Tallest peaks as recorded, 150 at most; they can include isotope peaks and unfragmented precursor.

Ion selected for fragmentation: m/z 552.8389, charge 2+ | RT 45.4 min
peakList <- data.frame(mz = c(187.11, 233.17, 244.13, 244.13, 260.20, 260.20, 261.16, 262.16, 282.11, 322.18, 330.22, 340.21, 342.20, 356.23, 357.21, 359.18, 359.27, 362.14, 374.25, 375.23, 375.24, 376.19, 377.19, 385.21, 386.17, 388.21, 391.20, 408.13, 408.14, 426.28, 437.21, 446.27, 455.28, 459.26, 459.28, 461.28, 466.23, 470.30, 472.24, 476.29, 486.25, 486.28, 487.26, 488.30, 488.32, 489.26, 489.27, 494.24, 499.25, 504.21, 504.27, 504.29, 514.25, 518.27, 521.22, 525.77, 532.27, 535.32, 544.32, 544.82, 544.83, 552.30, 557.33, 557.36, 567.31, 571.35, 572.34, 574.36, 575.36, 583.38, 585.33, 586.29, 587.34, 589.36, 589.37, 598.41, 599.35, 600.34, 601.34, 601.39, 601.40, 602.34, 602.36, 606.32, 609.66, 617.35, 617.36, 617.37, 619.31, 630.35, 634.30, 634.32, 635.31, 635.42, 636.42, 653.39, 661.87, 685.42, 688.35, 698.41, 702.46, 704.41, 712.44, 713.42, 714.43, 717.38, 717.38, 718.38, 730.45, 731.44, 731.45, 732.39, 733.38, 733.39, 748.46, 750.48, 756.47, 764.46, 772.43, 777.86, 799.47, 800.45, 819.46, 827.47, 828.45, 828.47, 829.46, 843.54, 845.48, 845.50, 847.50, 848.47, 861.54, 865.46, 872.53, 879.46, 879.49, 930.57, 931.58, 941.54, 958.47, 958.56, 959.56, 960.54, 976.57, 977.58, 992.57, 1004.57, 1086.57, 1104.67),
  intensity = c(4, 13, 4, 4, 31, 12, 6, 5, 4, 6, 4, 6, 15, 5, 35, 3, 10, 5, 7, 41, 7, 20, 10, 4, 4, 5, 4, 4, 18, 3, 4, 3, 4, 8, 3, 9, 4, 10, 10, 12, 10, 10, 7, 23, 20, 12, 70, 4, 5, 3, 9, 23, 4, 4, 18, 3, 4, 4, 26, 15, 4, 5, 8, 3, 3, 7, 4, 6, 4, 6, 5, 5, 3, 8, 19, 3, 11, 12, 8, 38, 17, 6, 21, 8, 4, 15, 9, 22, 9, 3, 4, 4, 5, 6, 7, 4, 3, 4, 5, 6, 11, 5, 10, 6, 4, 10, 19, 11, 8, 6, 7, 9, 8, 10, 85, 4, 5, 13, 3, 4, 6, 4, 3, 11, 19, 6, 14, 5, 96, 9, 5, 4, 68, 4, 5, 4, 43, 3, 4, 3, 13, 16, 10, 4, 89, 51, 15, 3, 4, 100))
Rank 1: KDLFLIDLK
Conf.: almost certain, 99%
Modified residues: none
Chemical formula: C53H89N11O14
Precursor mass error: +3.8 ppm
Intensity explained: 59%
Bond coverage: 8 of 8
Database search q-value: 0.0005
Precursor neutral mass: 1103.663 Da
Fragment assignments: 233.17 int(LF-CO), 244.13 b2, 260.20 y2, 261.16 int(LF), 342.20 int(LID), 357.21 b3, 375.23 y3, 376.19 int(DLF), 377.19 int(DLF) 13C, 455.28 int(LIDL), 470.30 y4-H2O, 486.28 b4-H2O, 488.30 y4, 489.27 int(DLFL), 504.29 b4, 544.32 p-NH3(2+), 544.82 p-NH3(2+) 13C, 583.38 y5-H2O, 589.37 a5, 599.35 b5-H2O, 600.34 b5-NH3, 601.34 b5-NH3 13C, 601.39 y5, 602.34 b5-NH3 13C2, 617.36 b5, 712.44 b6-H2O, 713.42 b6-NH3, 714.43 b6-NH3 13C, 730.45 b6, 731.45 b6 13C, 748.46 y6, 827.47 b7-H2O, 828.45 b7-NH3, 828.47 b7-H2O 13C, 829.46 b7-NH3 13C, 843.54 y7-H2O, 845.48 b7, 861.54 y7, 941.54 b8-NH3, 958.56 b8, 959.56 b8 13C, 976.57 y8, 977.58 y8 13C, 1104.67 p

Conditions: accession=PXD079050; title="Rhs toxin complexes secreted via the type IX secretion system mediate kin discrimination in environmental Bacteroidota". Origin (species): Chryseobacterium nematophagum. Conditions of this sample: material: culture supernatant (secreted proteins); time: overnight culture; extract: TCA precipitation. Enzyme used for proteolysis: trypsin. Recorded on timsTOF HT.